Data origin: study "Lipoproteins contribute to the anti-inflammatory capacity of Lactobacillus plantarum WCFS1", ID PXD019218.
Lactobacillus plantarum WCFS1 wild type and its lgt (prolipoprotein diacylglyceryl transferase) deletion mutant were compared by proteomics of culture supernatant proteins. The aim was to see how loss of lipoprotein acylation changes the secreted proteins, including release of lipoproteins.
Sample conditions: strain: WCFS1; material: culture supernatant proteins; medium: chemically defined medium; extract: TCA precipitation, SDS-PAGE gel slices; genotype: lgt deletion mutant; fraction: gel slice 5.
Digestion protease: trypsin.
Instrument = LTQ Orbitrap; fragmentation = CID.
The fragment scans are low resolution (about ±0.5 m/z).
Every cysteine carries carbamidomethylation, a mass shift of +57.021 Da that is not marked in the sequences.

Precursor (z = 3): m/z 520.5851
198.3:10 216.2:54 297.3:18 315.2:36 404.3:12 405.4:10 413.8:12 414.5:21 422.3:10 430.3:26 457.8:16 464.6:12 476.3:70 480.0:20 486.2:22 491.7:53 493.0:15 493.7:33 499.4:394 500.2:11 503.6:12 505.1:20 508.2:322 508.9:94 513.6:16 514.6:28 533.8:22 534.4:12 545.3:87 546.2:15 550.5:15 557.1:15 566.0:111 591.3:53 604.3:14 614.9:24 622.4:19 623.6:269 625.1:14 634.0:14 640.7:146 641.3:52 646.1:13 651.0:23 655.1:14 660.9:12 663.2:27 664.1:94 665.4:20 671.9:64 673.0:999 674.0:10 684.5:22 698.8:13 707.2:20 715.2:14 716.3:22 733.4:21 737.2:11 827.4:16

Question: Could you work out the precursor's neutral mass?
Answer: The value is 1558.733 Da, the product of (m/z − 1.00728) and 3.

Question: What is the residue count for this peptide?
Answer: Length: 13 residues.

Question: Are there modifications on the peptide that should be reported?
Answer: Yes, it bears oxidation on M12.

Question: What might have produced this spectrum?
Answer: SKVDDTSYNKQM[+15.9949]K
Match confidence: 99%
Could also be: none

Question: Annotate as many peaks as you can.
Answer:
y_6(2+): 414.5
y_8(2+): 508.2
y_9(2+): 566.0
y_10(2+): 623.6
y_11(2+): 673.0
b_2: 216.2
b_3: 315.2
b_4: 430.3
b_5: 545.3
b_7: 733.4
y_8-H2O(2+): 499.4
y_11-H2O(2+): 664.1
b_7-NH3: 716.3
b_5+i: 546.2

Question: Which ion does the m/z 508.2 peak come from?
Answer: m/z 508.2 is identified as y_8(2+), representing the last 8 residues (TSYNKQMK), charge 2+.